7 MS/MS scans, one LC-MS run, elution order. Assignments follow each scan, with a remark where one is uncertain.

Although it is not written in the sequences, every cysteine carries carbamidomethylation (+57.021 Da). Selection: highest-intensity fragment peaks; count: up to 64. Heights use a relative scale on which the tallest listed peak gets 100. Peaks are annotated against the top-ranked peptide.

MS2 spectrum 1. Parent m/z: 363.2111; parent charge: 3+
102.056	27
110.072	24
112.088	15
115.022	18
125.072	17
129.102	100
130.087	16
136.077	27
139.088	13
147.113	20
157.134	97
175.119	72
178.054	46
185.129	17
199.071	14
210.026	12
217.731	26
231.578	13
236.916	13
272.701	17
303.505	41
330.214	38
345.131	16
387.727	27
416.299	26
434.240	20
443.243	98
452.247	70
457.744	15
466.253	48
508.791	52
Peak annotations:
m/z 175.119: y1+ +R
m/z 416.299: y3+ +IK
m/z 272.701: y4++ +K
m/z 330.214: y5++ +D
m/z 387.727: y6++ +D
m/z 452.247: y7++ +E
m/z 508.791: y8++ +L
m/z 185.129: b2+ +AL
m/z 443.243: y7-H2O++
m/z 157.134: a2+
m/z 102.056: imm. E
m/z 112.088: imm. R-NH3
Likeliest peptide: ALEDDKIKR, confident, 99%
Elemental formula: C46H82N14O16
Explained intensity: 53%
Cleavages seen: 7 of 8
Measured neutral mass: 1086.611 Da

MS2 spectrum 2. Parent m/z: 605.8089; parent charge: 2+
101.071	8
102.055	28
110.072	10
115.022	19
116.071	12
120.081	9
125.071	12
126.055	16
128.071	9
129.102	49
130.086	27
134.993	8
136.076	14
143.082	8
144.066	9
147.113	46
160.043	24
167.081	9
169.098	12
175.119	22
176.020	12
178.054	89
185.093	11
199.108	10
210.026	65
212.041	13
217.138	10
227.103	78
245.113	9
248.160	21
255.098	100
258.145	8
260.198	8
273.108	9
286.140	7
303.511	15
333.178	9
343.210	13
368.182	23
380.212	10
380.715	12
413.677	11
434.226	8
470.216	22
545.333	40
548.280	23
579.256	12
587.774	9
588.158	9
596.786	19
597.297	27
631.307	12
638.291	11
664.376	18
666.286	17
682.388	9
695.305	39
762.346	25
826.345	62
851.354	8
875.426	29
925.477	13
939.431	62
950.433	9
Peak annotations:
m/z 147.113: y1+ +K
m/z 248.160: y2+ +T
m/z 545.333: y5+ +PSI
m/z 682.388: y6+ +H
m/z 925.477: y8+ +DQ
m/z 286.140: b3+ +DGL
m/z 666.286: b6+ +DQH
m/z 129.102: y1-H2O+
m/z 130.086: y1-NH3+
m/z 664.376: y6-H2O+
m/z 258.145: a3+
m/z 638.291: a6+
m/z 597.297: precursor-NH3++
m/z 101.071: imm. Q
m/z 110.072: imm. H
Likeliest peptide: DGLDQHPSITK, likely, 75%
Measured neutral mass: 1209.603 Da

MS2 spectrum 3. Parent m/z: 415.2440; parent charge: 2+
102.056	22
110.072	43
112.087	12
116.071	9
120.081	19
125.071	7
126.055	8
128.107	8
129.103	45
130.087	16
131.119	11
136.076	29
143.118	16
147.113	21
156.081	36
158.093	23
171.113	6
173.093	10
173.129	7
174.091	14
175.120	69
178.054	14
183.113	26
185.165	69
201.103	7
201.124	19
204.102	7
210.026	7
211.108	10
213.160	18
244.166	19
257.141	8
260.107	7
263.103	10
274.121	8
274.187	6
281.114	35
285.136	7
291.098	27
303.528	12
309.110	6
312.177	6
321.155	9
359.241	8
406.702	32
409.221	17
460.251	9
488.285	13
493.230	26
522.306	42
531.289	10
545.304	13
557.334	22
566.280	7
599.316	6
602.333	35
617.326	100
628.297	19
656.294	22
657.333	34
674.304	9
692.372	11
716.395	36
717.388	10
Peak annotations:
m/z 175.120: y1+ +R
m/z 359.241: y3+ +AI
m/z 488.285: y4+ +E
m/z 617.326: y5+ +E
m/z 716.395: y6+ +V
m/z 213.160: b2+ +IV
m/z 158.093: y1-NH3+
m/z 599.316: y5-H2O+
m/z 185.165: a2+
m/z 102.056: imm. E
m/z 112.087: imm. R-NH3
Likeliest peptide: IVEEAIR, probable, 85%
Elemental formula: C36H64N10O12
Explained intensity: 30%
Cleavages seen: 5 of 6
Measured neutral mass: 828.473 Da

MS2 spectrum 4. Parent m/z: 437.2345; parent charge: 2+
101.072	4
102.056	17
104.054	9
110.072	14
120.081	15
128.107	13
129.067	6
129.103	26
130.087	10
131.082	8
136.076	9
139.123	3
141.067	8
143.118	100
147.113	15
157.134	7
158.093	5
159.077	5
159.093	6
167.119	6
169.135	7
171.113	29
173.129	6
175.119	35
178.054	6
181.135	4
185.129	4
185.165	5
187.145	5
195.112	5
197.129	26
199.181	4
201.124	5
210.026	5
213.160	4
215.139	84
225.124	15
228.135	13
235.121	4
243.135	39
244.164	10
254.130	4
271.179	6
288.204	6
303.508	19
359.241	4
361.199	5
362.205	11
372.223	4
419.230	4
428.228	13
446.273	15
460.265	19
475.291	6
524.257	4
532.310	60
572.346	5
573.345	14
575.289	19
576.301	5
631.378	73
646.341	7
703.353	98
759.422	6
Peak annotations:
m/z 175.119: y1+ +R
m/z 361.199: y2+ +W
m/z 460.265: y3+ +V
m/z 575.289: y4+ +D
m/z 703.353: y6+ +GA
m/z 171.113: b2+ +GL
m/z 228.135: b3+ +G
m/z 158.093: y1-NH3+
m/z 143.118: a2+
m/z 428.228: precursor-H2O++
m/z 159.093: imm. W
Likeliest peptide: GLGADVWR, probable, 90%
Elemental formula: C39H60N12O11
Explained intensity: 34%
Cleavages seen: 6 of 7
Measured neutral mass: 872.454 Da

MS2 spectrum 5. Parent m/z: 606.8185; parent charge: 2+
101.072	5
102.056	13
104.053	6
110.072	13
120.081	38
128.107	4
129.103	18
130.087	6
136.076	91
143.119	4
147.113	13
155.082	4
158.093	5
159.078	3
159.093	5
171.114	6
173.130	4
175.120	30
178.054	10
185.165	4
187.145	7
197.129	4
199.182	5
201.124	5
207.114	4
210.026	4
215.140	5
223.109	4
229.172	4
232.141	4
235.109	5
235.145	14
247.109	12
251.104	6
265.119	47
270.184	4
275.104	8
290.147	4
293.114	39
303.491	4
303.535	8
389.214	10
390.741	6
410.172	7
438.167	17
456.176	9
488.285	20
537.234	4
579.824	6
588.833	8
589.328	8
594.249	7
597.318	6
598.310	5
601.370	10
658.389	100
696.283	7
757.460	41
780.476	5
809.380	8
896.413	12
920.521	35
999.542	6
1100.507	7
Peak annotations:
m/z 175.120: y1+ +R
m/z 290.147: y2+ +D
m/z 389.214: y3+ +V
m/z 488.285: y4+ +V
m/z 601.370: y5+ +L
m/z 658.389: y6+ +G
m/z 757.460: y7+ +V
m/z 920.521: y8+ +Y
m/z 293.114: b2+ +EY
m/z 456.176: b3+ +Y
m/z 158.093: y1-NH3+
m/z 275.104: b2-H2O+
m/z 438.167: b3-H2O+
m/z 537.234: b4-H2O+
m/z 102.056: a1+
m/z 265.119: a2+
m/z 598.310: precursor-NH3++
m/z 143.119: int. GL-CO
m/z 171.114: int. GL
m/z 270.184: int. VGL
m/z 136.076: imm. Y
Likeliest peptide: EYYVGLVVDR, confident, 99%
Elemental formula: C56H85N13O17
Explained intensity: 61%
Cleavages seen: 8 of 9
Measured neutral mass: 1211.622 Da

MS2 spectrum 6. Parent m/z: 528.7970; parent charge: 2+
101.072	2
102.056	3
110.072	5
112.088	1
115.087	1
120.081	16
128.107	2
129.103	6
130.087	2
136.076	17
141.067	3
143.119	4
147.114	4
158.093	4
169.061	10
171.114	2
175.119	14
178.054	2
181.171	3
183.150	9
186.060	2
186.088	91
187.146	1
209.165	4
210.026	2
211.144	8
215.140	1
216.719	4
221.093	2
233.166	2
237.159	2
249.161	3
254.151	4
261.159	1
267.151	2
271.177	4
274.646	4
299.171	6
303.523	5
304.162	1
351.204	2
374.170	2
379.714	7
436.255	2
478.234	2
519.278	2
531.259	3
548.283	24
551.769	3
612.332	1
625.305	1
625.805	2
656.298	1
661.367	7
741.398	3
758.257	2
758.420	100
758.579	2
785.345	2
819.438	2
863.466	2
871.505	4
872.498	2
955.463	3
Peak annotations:
m/z 175.119: y1+ +R
m/z 304.162: y2+ +E
m/z 548.283: y4+ +PF
m/z 274.646: y4++
m/z 661.367: y5+ +L
m/z 758.420: y6+ +P
m/z 379.714: y6++
m/z 871.505: y7+ +I
m/z 436.255: y7++
m/z 186.088: b2+ +AN
m/z 299.171: b3+ +I
m/z 531.259: y4-NH3+
m/z 741.398: y6-NH3+
m/z 169.061: b2-NH3+
m/z 158.093: a2+
m/z 271.177: a3+
m/z 183.150: int. IP-CO
m/z 211.144: int. IP
m/z 374.170: int. PFE
m/z 102.056: imm. E
m/z 112.088: imm. R-NH3
m/z 120.081: imm. F
Likeliest peptide: ANIPLPFER, probable, 95%
Elemental formula: C49H77N13O13
Explained intensity: 73%
Cleavages seen: 6 of 8
Measured neutral mass: 1055.579 Da

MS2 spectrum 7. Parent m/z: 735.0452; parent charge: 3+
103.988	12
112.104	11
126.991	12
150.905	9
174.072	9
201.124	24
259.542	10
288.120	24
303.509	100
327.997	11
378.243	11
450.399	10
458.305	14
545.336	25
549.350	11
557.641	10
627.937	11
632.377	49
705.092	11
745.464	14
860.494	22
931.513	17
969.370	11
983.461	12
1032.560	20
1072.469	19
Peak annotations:
m/z 458.305: y4+
m/z 545.336: y5+ +S
m/z 931.513: y9+
m/z 1032.560: y10+ +T
m/z 1072.469: b10+
m/z 201.124: a2+
Likeliest peptide: EVDGEKDIDAVTADISSLLRG, probable, 90%
Elemental formula: C92H155N25O37
Explained intensity: 24%
Cleavages seen: 5 of 20
Measured neutral mass: 2202.114 Da

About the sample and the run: Material from Cohnella sp. was analysed. The sample: strain: 56 VKM B-36720; genome: JAZDQE000000000; material: culture supernatant (secretome); extract: in-gel tryptic digest. Proteins were digested with trypsin. Mass spectrometer Q Exactive HF, fragmentation HCD.